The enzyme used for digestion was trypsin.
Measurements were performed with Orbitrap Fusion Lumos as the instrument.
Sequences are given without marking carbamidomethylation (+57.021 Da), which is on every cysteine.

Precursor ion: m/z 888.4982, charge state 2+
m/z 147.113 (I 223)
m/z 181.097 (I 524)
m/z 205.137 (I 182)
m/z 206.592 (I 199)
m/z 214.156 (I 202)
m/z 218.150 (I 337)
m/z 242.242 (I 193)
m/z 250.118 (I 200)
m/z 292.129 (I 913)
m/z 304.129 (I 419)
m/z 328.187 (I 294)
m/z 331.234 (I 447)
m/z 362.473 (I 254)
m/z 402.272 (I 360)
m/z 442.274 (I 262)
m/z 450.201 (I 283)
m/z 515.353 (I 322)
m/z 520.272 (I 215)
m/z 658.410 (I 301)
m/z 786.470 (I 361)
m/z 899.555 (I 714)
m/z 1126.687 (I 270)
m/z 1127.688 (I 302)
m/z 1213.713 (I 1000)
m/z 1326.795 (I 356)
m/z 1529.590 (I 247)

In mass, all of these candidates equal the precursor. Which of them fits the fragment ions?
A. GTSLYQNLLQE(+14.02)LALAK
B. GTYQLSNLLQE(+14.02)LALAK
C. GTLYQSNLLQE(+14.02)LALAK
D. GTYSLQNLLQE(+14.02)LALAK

Answer B: GTYQLSNLLQE(+14.02)LALAK.

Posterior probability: 90%
What each peak is: 147.113 y1 +K | 218.150 y2 +A | 331.234 y3 +L | 402.272 y4 +A | 515.353 y5 +L | 658.410 y6 +E(+14.02) | 786.470 y7 +Q | 899.555 y8 +L | 1126.687 y10 +NL | 1213.713 y11 +S | 1326.795 y12 +L | 450.201 b4 | 304.129 b3-18 | 292.129 YQ internal | 328.187 E(+14.02)LA internal | 1127.688 y10 isotope